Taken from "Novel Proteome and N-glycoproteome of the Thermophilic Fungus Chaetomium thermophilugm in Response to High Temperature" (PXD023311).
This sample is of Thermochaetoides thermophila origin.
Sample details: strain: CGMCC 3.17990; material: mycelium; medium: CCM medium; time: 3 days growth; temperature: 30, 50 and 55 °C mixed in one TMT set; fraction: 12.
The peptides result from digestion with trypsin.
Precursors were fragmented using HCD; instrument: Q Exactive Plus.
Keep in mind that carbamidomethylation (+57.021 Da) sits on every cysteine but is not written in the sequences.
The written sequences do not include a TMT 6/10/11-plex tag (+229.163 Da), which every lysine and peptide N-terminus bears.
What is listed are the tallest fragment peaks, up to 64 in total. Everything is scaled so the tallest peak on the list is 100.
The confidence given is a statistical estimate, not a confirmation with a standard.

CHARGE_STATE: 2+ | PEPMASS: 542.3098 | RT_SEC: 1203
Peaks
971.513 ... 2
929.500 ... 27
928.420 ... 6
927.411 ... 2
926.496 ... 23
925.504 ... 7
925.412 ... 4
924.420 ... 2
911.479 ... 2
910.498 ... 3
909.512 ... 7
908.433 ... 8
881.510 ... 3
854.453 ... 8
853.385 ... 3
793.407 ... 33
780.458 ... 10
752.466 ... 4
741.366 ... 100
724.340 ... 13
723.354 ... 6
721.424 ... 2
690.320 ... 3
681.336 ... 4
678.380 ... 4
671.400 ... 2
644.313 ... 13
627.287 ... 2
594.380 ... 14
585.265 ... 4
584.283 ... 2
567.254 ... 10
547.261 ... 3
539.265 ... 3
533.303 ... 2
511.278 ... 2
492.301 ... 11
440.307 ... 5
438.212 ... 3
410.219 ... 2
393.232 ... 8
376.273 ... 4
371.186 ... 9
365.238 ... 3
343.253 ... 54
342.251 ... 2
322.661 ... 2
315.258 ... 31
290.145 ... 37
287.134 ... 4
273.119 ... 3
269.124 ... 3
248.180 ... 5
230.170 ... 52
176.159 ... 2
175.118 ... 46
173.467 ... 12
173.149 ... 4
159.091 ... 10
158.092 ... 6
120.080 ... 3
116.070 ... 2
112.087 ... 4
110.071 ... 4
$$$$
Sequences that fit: {"LPPGWER": "almost certain, 99%"}
PTMs: only the fixed ones; Monoisotopic mass: 1082.6076 Da; Intensity explained: 60%; Bonds covered: 6 of 6; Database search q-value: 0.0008; Source protein: E3 ubiquitin-protein ligase RSP5 (RSP5, G0S9J5); Protein's organism: Chaetomium thermophilum
Peak identities: {"y1": 175.118, "y4": 547.261, "y5": 644.313, "y5++": 322.661, "y6": 741.366, "y6++": 371.186, "b1": 343.253, "b2": 440.307, "b4": 594.380, "b5": 780.458, "y1-NH3": 158.092, "y2-NH3": 287.134, "y5-NH3": 627.287, "y6-H2O": 723.354, "y6-NH3": 724.340, "a1": 315.258, "a5": 752.466, "precursor-H2O++": 533.303, "int. PPGW": 438.212, "int. PPGWE": 567.254, "R-NH3 immonium": 112.087, "W immonium": 159.091, "cleaved tag": 230.170}